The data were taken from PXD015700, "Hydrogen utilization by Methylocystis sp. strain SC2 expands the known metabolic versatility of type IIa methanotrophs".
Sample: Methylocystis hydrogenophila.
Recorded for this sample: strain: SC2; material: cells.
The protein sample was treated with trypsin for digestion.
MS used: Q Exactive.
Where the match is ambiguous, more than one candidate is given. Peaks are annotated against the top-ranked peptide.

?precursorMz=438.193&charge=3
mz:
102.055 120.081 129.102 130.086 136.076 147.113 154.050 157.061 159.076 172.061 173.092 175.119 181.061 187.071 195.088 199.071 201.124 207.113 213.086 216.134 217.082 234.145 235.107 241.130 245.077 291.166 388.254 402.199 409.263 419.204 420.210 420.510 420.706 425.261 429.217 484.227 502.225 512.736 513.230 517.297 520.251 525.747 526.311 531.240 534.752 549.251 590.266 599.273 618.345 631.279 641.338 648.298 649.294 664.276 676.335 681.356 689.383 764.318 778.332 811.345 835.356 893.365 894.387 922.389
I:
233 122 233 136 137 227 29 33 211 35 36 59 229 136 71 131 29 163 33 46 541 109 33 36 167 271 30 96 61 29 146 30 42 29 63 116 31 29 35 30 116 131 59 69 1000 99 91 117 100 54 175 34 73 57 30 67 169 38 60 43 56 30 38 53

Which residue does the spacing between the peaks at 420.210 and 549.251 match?
The step is 129.041; glutamate (E) has residue mass 129.043 and matches it.

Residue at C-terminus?
Lysine, written K.

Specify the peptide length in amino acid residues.
11 residues.

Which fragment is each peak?
y1 +K at 147.113, y2 +S at 234.145, y3 +G at 291.166, y4 +E at 420.210, y5 +E at 549.251, y6 +D at 664.276, y7 +F at 811.345, y8²⁺ +R at 484.227, y9²⁺ +T at 534.752, y10²⁺ +E at 599.273, b2 +DE at 245.077, b4 +TR at 502.225, b5 +F at 649.294, b6 +D at 764.318, b7 +E at 893.365, y1-H2O at 129.102, y1-NH3 at 130.086, y2-H2O at 216.134, y4-H2O at 402.199, y5-H2O at 531.240, y9-H2O²⁺ at 525.747, y10-H2O²⁺ at 590.266, b5-H2O at 631.279, a2 at 217.082, EG-CO internal at 159.076, EG internal at 187.071, RFD internal at 419.204, TRFD internal at 520.251, Imm-E at 102.055, Imm-F at 120.081

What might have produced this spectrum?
{"DETRFDEEGSK": "99%"}